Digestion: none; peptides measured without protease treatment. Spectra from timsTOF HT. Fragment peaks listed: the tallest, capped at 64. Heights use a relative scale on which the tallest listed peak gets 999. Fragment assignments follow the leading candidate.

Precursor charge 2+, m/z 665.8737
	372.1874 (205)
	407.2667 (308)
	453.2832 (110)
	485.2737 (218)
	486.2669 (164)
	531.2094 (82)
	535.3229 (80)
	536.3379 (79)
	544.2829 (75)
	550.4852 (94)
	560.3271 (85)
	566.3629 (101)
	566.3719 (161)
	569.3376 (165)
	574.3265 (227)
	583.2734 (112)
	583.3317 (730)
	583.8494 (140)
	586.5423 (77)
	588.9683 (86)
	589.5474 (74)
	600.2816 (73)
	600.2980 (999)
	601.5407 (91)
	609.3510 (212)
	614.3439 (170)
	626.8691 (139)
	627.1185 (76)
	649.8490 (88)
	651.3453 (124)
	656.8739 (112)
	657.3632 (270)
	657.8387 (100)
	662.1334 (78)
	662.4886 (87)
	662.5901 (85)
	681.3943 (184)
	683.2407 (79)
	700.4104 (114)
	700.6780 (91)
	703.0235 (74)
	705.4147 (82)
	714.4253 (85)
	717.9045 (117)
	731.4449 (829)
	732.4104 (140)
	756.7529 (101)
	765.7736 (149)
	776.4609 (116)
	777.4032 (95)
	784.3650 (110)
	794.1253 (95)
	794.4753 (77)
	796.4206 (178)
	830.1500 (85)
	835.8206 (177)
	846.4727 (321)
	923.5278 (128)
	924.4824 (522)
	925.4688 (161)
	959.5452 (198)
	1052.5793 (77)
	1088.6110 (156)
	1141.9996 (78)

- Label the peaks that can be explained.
  372.1874 -> b(3)+ | 407.2667 -> y(3)+ | 453.2832 -> int PVQK | 485.2737 -> b(4)+ | 535.3229 -> y(4)+ | 566.3629 -> int PVQKL | 574.3265 -> b(10)-H2O++ | 583.2734 -> b(5)-NH3+ | 583.3317 -> b(10)++ | 600.2980 -> b(5)+ | 656.8739 -> precursor-H2O++ | 657.3632 -> precursor-NH3++ | 714.4253 -> y(6)-NH3+ | 731.4449 -> y(6)+ | 796.4206 -> b(7)+ | 846.4727 -> y(7)+ | 924.4824 -> b(8)+ | 959.5452 -> y(8)+ | 1052.5793 -> b(9)+ | 1088.6110 -> y(9)+

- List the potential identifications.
  NKELDPVQKLF, 99%